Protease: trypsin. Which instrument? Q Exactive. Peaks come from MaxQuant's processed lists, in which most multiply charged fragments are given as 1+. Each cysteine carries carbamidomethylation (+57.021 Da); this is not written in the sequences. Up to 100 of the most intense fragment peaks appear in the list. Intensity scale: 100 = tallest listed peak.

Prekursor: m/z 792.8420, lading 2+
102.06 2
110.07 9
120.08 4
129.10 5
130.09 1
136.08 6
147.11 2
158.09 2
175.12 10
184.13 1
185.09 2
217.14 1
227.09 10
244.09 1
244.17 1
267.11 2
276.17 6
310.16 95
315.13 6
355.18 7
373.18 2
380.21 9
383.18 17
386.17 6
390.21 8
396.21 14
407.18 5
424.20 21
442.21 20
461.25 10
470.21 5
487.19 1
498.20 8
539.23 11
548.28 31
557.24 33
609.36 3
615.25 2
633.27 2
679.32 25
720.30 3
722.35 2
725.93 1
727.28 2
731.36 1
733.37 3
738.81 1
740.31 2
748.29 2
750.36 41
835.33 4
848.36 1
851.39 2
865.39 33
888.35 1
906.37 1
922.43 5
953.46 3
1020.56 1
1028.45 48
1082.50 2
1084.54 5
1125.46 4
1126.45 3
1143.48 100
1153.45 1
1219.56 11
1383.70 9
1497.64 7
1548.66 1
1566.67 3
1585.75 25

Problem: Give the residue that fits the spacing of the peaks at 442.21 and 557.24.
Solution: Observed difference: 115.03. Matching residue: aspartate (D). Residue mass: 115.03.

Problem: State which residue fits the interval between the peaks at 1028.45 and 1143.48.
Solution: The step is 115.03; aspartate (D) has residue mass 115.03 and matches it.

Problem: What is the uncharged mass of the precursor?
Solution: 1583.669 Da, which is the difference m/z − 1.00728 multiplied by 2.

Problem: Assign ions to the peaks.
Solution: 136.08 Imm-Y, 158.09 y1-NH3, 175.12 y1, 276.17 y2, 373.18 y3-NH3, 390.21 y3, 424.20 b2-H2O, 442.21 b2, 461.25 y4, 470.21 internal K[+226.0776]D, 539.23 b3-H2O, 548.28 y5, 557.24 b3, 633.27 internal K[+226.0776]DY, 679.32 y6, 720.30 b4, 750.36 y7, 835.33 b5, 848.36 y8-NH3, 865.39 y8, 888.35 b6-H2O, 906.37 b6, 1028.45 y9, 1125.46 y10-H2O, 1126.45 y10-NH3, 1143.48 y10, 1497.64 y11

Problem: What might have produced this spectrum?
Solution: SK[+226.0776]DYDAMSANTR (prob. 90%)

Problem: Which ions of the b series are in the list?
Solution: b2, b3, b4, b5 and b6.

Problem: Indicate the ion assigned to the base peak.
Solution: The m/z 1143.48 peak is y10, meaning the last 10 residues (DYDAMSANTR), charge 1+.

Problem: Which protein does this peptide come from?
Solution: RuvB-like helicase (Tb04.29M18.640, Q583J3), residues 213 to 224.